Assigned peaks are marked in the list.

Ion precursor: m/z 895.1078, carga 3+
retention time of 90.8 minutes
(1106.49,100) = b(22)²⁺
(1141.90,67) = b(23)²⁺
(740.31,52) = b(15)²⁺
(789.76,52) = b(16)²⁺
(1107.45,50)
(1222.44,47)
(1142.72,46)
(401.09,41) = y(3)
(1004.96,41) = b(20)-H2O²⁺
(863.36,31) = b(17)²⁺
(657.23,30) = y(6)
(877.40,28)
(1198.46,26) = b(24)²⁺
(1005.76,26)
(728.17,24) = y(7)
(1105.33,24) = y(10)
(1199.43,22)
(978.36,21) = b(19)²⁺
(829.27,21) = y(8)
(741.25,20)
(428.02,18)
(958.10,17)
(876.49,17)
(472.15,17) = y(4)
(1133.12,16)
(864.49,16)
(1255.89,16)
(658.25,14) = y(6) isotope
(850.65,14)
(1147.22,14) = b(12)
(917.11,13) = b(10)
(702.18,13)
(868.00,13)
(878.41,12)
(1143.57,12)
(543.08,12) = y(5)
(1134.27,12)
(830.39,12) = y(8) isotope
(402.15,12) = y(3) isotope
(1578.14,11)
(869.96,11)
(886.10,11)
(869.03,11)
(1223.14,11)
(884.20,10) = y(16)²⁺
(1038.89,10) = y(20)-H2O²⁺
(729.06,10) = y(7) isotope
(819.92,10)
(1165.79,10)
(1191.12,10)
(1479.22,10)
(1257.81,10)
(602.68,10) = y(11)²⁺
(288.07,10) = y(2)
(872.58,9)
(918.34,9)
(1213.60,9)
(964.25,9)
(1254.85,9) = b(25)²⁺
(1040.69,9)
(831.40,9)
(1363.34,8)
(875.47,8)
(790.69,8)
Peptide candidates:
1. FALADAGDGVDDANFVFETANAAILR, 0.90
Theoretical neutral mass: 2682.2926 Da
Matched intensity: 53%
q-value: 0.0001
Order not fixed by the main ion series: F1-V10, A13-F15

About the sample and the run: Digested with trypsin. MS2 fragmentation method: CID. Fragment m/z values are accurate only to about 0.5.